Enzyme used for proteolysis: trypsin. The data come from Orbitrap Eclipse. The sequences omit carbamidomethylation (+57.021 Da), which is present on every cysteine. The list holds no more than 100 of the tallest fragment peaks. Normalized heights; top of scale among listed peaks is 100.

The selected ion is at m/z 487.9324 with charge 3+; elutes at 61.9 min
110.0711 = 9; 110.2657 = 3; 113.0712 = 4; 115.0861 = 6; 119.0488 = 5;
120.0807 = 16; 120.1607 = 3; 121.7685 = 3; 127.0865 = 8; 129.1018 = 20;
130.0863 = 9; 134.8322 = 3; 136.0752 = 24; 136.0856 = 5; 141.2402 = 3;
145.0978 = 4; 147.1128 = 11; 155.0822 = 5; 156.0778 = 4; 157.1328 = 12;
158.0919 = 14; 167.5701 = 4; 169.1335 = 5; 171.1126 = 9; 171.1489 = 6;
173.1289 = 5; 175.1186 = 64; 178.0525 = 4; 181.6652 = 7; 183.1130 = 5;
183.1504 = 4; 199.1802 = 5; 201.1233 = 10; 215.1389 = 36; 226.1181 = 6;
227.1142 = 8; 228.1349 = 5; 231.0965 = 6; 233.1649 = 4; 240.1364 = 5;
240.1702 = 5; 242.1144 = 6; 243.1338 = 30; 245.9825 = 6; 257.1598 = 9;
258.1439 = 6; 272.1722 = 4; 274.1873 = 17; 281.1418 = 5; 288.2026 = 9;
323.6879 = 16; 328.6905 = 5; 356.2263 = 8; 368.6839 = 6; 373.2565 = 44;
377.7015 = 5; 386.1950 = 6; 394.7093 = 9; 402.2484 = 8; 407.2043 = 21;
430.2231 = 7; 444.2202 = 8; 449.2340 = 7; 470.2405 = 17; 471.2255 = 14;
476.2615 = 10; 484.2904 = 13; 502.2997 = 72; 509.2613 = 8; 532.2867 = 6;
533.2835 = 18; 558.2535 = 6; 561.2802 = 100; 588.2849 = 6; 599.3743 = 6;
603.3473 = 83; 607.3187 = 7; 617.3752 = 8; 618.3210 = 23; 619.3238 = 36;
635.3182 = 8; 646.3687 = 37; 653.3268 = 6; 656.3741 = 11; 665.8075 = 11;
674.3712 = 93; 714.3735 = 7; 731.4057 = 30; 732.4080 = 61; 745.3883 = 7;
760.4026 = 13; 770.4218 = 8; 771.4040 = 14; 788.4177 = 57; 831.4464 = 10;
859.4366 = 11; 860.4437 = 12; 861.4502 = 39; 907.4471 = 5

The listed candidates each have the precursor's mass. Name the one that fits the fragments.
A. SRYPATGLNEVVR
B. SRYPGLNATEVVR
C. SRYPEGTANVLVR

Select B (SRYPGLNATEVVR).

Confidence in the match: confident, 99%
Ions assigned:
127.09	internal PG-CO
136.08	immonium Y
155.08	internal PG
158.09	y1-NH3
171.11	internal GL
175.12	y1
227.11	b2-NH3
228.13	internal LN
231.10	internal TE
257.16	y2-NH3
274.19	y2
281.14	b5++
328.69	y6-H2O++
356.23	y3-NH3
373.26	y3
386.20	b7-NH3++
394.71	b7++
407.20	b3
430.22	b8++
484.29	y4-H2O
502.30	y4
533.28	a5
561.28	b5
603.35	y5
646.37	a6
656.37	y6-H2O
674.37	b6
770.42	y7-H2O
771.40	y7-NH3
788.42	b7
831.45	a8
859.44	b8
Looks chimeric with: IEISELNR/2 at m/z 487.27, with b2 243.13, y3 402.25, y5 618.32, y6 731.41, y7 860.44